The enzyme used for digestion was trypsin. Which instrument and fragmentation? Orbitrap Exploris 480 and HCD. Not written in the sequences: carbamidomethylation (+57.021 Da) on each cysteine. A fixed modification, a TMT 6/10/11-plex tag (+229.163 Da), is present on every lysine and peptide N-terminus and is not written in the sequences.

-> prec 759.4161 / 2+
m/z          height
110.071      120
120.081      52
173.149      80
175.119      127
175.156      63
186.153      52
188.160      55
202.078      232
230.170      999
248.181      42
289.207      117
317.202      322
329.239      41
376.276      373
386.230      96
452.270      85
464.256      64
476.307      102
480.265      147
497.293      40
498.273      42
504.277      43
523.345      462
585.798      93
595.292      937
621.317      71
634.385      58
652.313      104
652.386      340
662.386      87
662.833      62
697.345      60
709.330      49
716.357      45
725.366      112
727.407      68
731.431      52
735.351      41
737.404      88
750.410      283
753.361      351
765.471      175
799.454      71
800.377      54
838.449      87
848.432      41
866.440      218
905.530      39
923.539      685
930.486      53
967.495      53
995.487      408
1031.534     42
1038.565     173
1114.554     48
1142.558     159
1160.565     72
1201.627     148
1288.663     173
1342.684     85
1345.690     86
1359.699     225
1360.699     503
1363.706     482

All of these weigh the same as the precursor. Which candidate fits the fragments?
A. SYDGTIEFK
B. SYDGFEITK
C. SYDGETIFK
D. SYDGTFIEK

Answer: A, SYDGTIEFK.

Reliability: very high
Fragment ions: immonium F (120.081), intact tag (230.170), a(1)+ (289.207), b(1)+ (317.202), y(1)+ (376.276), a(2)+ (452.270), b(2)+ (480.265), y(2)+ (523.345), b(3)+ (595.292), b(4)+ (652.313), y(3)+ (652.386), a(5)+ (725.366), b(5)-H2O+ (735.351), p-H2O++ (750.410), b(5)+ (753.361), y(4)+ (765.471), a(6)+ (838.449), b(6)-H2O+ (848.432), b(6)+ (866.440), y(6)-H2O+ (905.530), y(6)+ (923.539), a(7)+ (967.495), b(7)+ (995.487), y(7)+ (1038.565), a(8)+ (1114.554), b(8)+ (1142.558), y(8)+ (1201.627)